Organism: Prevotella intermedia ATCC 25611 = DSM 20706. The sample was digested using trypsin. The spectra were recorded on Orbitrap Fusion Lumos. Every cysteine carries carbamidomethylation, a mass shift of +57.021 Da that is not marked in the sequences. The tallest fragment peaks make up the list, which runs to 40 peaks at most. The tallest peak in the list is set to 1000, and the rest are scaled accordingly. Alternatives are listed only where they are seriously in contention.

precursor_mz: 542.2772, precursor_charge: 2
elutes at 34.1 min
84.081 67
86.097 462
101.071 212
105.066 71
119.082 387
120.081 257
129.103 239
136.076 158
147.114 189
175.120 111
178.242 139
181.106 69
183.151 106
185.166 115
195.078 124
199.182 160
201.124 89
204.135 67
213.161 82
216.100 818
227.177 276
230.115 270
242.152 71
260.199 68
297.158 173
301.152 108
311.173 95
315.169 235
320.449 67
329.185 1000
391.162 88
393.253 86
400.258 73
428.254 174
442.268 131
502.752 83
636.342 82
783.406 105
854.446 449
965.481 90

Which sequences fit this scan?
- TQAFQDFVK | 99%

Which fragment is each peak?
mz,ion
854.45,y7+
230.12,b2+
120.08,Imm-F
129.10,y1-H2O+
101.07,Imm-Q
147.11,y1+
301.15,b3+
783.41,y6+
965.48,y8-NH3+
391.16,FQD internal
393.25,y3+
636.34,y5+
84.08,Imm-K-NH3